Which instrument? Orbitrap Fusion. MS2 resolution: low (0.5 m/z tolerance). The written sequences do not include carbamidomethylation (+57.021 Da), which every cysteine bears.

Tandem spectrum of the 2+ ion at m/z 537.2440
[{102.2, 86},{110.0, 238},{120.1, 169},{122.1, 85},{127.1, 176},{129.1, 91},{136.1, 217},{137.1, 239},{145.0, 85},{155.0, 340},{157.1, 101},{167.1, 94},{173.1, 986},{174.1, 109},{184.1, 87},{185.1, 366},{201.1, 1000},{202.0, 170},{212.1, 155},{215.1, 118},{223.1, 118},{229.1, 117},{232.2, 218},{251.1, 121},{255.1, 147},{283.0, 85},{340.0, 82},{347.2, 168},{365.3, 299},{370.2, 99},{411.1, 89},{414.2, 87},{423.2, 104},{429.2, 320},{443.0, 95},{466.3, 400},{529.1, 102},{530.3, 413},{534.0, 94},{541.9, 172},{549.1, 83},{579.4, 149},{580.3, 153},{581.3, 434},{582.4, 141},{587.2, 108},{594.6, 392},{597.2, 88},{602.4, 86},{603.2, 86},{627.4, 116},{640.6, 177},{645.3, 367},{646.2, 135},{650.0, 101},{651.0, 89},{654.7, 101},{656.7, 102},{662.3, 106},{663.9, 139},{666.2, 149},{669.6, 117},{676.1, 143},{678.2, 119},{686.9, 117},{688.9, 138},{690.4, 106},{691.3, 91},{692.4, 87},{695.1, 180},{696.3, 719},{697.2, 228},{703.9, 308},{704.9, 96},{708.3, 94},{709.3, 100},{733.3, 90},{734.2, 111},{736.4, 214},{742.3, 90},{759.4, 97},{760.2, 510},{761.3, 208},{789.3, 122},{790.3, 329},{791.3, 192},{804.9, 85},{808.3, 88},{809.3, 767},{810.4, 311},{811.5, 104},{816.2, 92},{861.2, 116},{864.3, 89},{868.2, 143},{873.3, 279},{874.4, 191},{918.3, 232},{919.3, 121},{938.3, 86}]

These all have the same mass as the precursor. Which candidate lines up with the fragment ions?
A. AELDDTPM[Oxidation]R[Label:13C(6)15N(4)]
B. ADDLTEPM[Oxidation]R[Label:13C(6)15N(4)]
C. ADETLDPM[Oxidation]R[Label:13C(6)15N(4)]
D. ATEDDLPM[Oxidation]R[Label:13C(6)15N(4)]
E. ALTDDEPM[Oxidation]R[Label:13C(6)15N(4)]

Option: A; peptide: AELDDTPM[Oxidation]R[Label:13C(6)15N(4)].

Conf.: 0.99
Explained peaks:
mz,ion
201.1,b2
173.1,a2
760.2,y6
530.3,y4
645.3,y5
185.1,y1
429.2,y3 or b4
873.3,y7
761.3,y6 isotope
874.4,y7 isotope
646.2,y5 isotope
742.3,b7
411.1,b4-H2O or y3-H2O